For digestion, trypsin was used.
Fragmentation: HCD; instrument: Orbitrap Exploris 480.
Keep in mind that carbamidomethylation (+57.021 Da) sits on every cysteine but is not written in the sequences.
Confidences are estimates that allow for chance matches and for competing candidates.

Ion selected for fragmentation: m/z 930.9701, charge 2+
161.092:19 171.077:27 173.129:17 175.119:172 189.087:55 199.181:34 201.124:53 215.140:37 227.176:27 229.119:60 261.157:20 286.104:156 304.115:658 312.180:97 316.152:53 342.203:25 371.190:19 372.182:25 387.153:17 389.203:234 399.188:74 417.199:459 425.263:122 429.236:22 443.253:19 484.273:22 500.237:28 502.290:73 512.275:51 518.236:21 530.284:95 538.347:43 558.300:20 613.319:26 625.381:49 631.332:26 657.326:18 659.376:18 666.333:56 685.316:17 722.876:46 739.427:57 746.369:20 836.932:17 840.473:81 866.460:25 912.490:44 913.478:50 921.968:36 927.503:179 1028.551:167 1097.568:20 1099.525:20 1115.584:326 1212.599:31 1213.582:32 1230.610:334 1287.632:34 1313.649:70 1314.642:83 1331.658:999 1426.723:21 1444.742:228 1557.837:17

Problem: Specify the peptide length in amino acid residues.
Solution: 17 amino acid residues.

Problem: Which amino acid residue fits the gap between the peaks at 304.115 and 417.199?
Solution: The observed gap, 113.084, agrees with the residue mass of leucine or isoleucine (L/I), 113.084.

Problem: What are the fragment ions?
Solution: 161.092 a2 | 171.077 b2-H2O | 173.129 internal SI-CO | 175.119 y1 | 189.087 b2 | 199.181 internal LI-CO | 201.124 internal SI | 215.140 internal IT | 227.176 internal LI | 229.119 internal DL | 286.104 b3-H2O | 304.115 b3 | 312.180 y2 | 316.152 internal SDL | 342.203 internal DLI | 389.203 a4 | 399.188 b4-H2O | 417.199 b4 | 425.263 y3 | 429.236 internal SDLI | 443.253 internal DLIT | 502.290 a5 | 512.275 b5-H2O | 530.284 b5 | 538.347 y4 | 558.300 y10++ | 613.319 b6-H2O | 625.381 y5 | 631.332 b6 | 657.326 y12-H2O++ | 666.333 y12++ | 722.876 y13++ | 739.427 y6 | 836.932 y15++ | 840.473 y7 | 921.968 p-H2O++ | 927.503 y8 | 1028.551 y9 | 1097.568 y10-H2O | 1115.584 y10 | 1212.599 y11-H2O | 1213.582 y11-NH3 | 1230.610 y11 | 1313.649 y12-H2O | 1314.642 y12-NH3 | 1331.658 y12 | 1426.723 y13-H2O | 1444.742 y13 | 1557.837 y14

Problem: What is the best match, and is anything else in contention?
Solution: TSDLITDSTSTNSILHR, almost certain, 99%

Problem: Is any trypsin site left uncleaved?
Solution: No missed sites.

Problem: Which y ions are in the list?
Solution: y1, y2, y3, y4, y5, y6, y7, y8, y9, y10, y11, y12, y13, y14 and y15.

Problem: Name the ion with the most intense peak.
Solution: The ion at m/z 1331.658 is y12, corresponding to the last 12 residues (TDSTSTNSILHR), charge 1+.